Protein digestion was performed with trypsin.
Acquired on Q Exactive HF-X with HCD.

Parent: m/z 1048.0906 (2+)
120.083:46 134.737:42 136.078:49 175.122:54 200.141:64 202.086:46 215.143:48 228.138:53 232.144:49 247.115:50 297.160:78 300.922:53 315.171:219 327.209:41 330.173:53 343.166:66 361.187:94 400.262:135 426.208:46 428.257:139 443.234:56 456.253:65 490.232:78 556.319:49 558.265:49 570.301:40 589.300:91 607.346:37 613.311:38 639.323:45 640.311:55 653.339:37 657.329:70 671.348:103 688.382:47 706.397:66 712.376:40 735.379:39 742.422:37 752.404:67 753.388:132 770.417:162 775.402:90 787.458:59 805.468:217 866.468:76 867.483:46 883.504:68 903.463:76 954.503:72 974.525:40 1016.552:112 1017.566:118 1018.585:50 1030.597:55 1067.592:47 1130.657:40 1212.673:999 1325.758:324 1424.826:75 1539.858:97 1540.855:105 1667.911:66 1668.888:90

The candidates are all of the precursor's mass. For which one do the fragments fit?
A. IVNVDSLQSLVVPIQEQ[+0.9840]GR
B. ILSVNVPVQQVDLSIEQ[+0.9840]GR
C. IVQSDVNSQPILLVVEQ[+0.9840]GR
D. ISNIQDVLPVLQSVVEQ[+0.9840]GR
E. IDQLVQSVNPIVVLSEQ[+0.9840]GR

D, i.e. ISNIQDVLPVLQSVVEQ[+0.9840]GR.

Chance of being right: 0.99
Peaks accounted for: {"y1": 175.122, "internal NI-CO": 200.141, "internal SN": 202.086, "internal NI": 228.138, "y2": 232.144, "b3-H2O": 297.160, "b3": 315.171, "internal QDV": 343.166, "y3": 361.187, "a4": 400.262, "b4": 428.257, "internal SNIQ": 443.234, "internal IQDV": 456.253, "y4": 490.232, "b5": 556.319, "y5": 589.300, "b6-H2O": 653.339, "b6": 671.348, "y6": 688.382, "a7": 742.422, "b7-H2O": 752.404, "b7-NH3": 753.388, "b7": 770.417, "y7": 775.402, "b8-NH3": 866.468, "b8": 883.504, "y8": 903.463, "y9": 1016.552, "y11": 1212.673, "y12": 1325.758, "y13": 1424.826, "y14": 1539.858, "y14+i": 1540.855, "y15": 1667.911}